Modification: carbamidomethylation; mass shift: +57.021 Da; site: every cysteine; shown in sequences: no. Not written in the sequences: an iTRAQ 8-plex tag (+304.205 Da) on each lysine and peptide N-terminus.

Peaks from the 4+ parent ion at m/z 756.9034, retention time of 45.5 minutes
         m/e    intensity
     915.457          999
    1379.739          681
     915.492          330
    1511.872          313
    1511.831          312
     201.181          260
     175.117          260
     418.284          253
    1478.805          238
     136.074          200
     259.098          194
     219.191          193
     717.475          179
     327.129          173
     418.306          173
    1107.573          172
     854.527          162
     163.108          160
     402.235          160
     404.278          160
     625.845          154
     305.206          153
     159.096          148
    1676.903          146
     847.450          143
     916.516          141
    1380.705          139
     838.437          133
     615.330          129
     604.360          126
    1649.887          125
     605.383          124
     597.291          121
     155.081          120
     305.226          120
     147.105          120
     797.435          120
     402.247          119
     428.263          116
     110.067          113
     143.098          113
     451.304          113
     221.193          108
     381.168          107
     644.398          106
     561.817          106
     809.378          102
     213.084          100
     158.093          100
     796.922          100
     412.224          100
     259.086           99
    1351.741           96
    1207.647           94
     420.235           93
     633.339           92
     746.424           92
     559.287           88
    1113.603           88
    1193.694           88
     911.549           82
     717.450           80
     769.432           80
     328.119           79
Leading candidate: LWLHGPNAGEVNTFAVVPGFPDNIR (99%)
PTMs: only the fixed ones
Molecular formula: C133[13C]7H210N37[15N]O37
Error: -2.6 ppm
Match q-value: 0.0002
Precursor neutral mass: 3023.584 Da
Explained peaks: y1 = 175.117, y3 = 402.247, y8 = 915.457, y10 = 1113.603, b3 = 717.450, b4 = 854.527, b5 = 911.549, b7++ = 561.817, b8 = 1193.694, b9++ = 625.845, b10 = 1379.739, b11 = 1478.805, b12++ = 796.922, b13++ = 847.450, y1-NH3 = 158.093, y5-NH3 = 597.291, b13-H2O++ = 838.437, a10 = 1351.741, int PDN = 327.129

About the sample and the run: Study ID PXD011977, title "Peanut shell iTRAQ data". In terms of species, the sample is from Arachis hypogaea. Experimental condition: run type: fraction series; material: shell; extract: high-pH reversed-phase peptide fraction; itraq channels: mixed treatment conditions. The peptides result from digestion with trypsin. Instrument | TripleTOF 5600.